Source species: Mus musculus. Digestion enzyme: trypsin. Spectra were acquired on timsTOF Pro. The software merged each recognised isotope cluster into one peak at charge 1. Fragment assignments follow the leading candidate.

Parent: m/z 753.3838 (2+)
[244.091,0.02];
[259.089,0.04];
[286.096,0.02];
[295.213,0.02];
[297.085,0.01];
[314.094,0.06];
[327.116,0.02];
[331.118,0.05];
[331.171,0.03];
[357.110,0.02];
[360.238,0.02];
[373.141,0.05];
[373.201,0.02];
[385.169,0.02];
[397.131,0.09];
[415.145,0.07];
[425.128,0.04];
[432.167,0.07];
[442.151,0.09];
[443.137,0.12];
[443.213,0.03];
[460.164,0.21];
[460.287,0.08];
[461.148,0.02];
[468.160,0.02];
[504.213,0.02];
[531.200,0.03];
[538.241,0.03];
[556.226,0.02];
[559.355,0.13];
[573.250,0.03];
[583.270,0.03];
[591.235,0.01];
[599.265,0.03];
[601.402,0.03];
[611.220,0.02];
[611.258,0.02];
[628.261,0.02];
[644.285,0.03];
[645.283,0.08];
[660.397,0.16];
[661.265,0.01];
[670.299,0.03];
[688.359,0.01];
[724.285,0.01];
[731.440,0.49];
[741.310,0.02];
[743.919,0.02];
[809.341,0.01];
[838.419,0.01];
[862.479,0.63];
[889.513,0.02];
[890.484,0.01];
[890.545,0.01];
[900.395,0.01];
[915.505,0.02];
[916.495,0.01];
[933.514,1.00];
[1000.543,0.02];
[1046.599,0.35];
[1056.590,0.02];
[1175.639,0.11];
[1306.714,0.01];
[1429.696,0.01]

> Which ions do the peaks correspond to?
460.29  y4
559.36  y5
660.40  y6
731.44  y7
862.48  y8
933.51  y9
1046.60  y10
1175.64  y11
460.16  b4
573.25  b5
644.29  b6
915.51  y9-18
916.50  y9-17
314.09  b3-17
442.15  b4-18
443.14  b4-17
556.23  b5-17
244.09  internal NE
443.21  internal EEIA

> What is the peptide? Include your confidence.
* SNEEIAMATVTALR, 99%

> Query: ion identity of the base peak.
For m/z 933.514, the assignment is y9: the last 9 residues (AMATVTALR), charge 1+.

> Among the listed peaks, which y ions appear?
y4, y5, y6, y7, y8, y9, y10 and y11.

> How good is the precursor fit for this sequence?
The calculated m/z is 753.3850, so the error is -1.7 ppm.

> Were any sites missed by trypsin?
No, none.